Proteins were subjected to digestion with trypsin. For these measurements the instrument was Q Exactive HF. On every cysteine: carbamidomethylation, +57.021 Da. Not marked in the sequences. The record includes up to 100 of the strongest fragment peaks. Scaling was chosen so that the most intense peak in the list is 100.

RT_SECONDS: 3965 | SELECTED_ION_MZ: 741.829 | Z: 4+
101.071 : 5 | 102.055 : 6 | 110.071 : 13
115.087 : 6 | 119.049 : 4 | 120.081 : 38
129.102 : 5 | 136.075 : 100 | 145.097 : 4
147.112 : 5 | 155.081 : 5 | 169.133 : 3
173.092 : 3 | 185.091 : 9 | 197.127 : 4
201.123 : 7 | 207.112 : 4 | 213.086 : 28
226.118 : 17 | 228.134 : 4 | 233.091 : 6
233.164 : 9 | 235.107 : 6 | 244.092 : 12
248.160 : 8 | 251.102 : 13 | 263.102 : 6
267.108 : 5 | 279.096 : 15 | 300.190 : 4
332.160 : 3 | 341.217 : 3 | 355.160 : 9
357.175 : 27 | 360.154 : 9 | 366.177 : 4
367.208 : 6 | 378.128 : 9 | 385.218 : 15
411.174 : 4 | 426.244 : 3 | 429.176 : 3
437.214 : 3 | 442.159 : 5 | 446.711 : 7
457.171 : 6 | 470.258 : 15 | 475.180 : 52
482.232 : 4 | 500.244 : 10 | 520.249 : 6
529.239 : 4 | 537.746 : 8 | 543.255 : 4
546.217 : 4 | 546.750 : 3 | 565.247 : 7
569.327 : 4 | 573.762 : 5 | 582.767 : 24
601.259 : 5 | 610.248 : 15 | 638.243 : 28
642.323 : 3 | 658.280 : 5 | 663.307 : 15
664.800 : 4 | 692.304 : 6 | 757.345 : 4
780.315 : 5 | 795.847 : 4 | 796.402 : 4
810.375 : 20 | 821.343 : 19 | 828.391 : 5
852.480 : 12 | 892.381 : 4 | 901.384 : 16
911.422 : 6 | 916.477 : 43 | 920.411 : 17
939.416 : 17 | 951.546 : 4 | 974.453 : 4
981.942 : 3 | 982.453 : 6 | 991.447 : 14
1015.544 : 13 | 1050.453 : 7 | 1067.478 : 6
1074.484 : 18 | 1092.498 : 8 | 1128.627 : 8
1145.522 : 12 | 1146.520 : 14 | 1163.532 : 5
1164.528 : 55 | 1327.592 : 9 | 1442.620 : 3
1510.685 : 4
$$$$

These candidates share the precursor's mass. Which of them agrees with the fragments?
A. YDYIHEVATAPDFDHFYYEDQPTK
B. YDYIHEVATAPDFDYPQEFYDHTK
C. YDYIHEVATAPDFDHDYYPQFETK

Chosen: B (YDYIHEVATAPDFDYPQEFYDHTK). Matched fragment ions of the b and y series: 16 for A, 25 for B and 16 for C.

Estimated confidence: 0.99
Peak assignments: 136.075 imm Y | 1164.528 y9 | 475.180 internal PDFD | 120.081 imm F | 213.086 internal PD | 638.243 internal PDFDY | 582.767 y9²⁺ | 810.375 y6 | 821.343 b6 | 1074.484 b9-H2O | 920.411 b7 | 939.416 y7 | 226.118 internal PQ | 901.384 y14²⁺ | 663.307 y5 | 279.096 b2 | 385.218 y3 | 991.447 b8 | 1146.520 y9-H2O | 110.071 imm H | 251.102 a2 | 1145.522 b10-H2O | 500.244 y4 | 360.154 internal PDF | 378.128 internal DFD | 355.160 internal PQE | 1327.592 y10 | 185.091 internal PD-CO | 537.746 b9-H2O²⁺ | 248.160 y2 | 1092.498 b9 | 1050.453 y8-NH3 | 263.102 internal DF | 1067.478 y8 | 235.107 internal DF-CO | 692.304 b5 | 367.208 y3-H2O | 102.055 imm E | 442.159 b3 | 155.081 internal AT-H2O | 101.071 imm Q | 1163.532 b10 | 267.108 internal HE | 147.112 y1 | 573.762 y9-H2O²⁺ | 129.102 y1-H2O | 601.259 y14³⁺ | 780.315 internal PQEFYD | 892.381 y14-H2O²⁺ | 543.255 internal YIHE | 482.232 y4-H2O | 366.177 internal HEV | 411.174 b6²⁺ | 145.097 internal AT-CO | 529.239 internal DYIH | 546.750 b9²⁺ | 1442.620 y11 | 332.160 y5²⁺ | 173.092 internal AT | 437.214 internal HEVA